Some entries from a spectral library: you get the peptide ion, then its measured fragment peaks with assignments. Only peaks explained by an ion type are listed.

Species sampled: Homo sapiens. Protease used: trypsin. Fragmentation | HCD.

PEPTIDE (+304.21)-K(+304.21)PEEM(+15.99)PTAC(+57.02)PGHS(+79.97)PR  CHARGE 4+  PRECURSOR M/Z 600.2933
```text
171.112;17 internal PT-28
175.119;36 y1
181.097;18 internal PT-18
199.107;10 internal PT
227.102;10 internal PE
272.171;83 y2
305.213;21 tag ion
316.666;8 y6-98(2+)
341.192;9 y3-98
356.144;9 internal PEE
365.655;11 y6(2+)
369.261;71 b1(2+)
478.251;14 y4-98
482.308;44 b3(2+)
503.179;9 internal PEEM(+15.99)
535.272;20 y5-98
546.829;100 b4(2+)
620.345;76 b5(2+)
632.324;97 y6-98
719.401;10 b7(2+)
730.300;30 y6
737.513;11 b1
792.354;23 y7-98
863.391;29 y8-98
961.367;9 y8
1061.491;10 y10-98
```
Confidence: 0.99

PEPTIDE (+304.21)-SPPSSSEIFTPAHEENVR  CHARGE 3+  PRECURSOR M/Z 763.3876
```text
120.080;35 imm(F)
175.119;18 y1
199.071;8 internal SE-18
209.103;6 internal AH
217.081;6 internal SE
249.123;5 internal FT
267.108;5 internal HE
305.213;13 tag ion
306.155;5 internal PAH
388.229;7 y3
392.190;13 y6(2+)
392.245;53 b1
435.197;5 internal PAHE
476.234;20 y8(2+)
517.271;12 y4
526.757;8 y9(2+)
585.249;12 internal PPSSSE
646.313;19 y5
655.372;7 b4-18
673.382;14 b4
742.403;7 b5-18
757.716;5 precursor-17(3+)
760.414;12 b5
783.372;16 y6
829.434;12 b6-18
847.445;10 b6
854.409;12 y7
934.436;6 y8-17
948.494;6 a7
948.956;5 y17(2+)
949.452;9 y17(2+) 13C
951.461;100 y8
976.487;59 b7
1052.507;24 y9
1089.571;15 b8
1199.576;36 y10
1312.659;6 y11
1313.661;8 y11 13C
```
Confidence: 0.99